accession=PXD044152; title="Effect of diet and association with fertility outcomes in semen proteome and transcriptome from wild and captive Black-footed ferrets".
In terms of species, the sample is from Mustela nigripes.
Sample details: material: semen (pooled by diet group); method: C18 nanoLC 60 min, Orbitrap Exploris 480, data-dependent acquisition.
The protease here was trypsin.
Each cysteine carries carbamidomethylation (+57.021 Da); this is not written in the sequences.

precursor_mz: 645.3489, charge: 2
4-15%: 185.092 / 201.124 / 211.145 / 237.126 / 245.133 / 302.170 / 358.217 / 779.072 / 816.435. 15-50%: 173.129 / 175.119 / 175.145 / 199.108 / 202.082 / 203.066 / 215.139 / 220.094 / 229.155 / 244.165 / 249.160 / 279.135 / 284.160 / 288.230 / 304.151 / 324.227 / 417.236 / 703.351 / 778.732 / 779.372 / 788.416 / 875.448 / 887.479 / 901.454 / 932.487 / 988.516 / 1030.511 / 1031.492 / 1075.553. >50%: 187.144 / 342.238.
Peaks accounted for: 187.144: a2, 215.139: b2, 244.165: y2, 284.160: b3-H2O, 302.170: b3, 788.416: y8, 875.448: y9, 988.516: y10, 1075.553: y11
Sequences that fit:
1) TISLSGSLDTAPK - 90%
Chemical formula: C55H96N14O21
Theoretical neutral mass: 1288.6874 Da
Bonds covered: 5 of 12
From protein: SUN domain-containing protein 5 isoform X1 (SUN5, A0A8U0SSU4)
Measured neutral mass: 1288.683 Da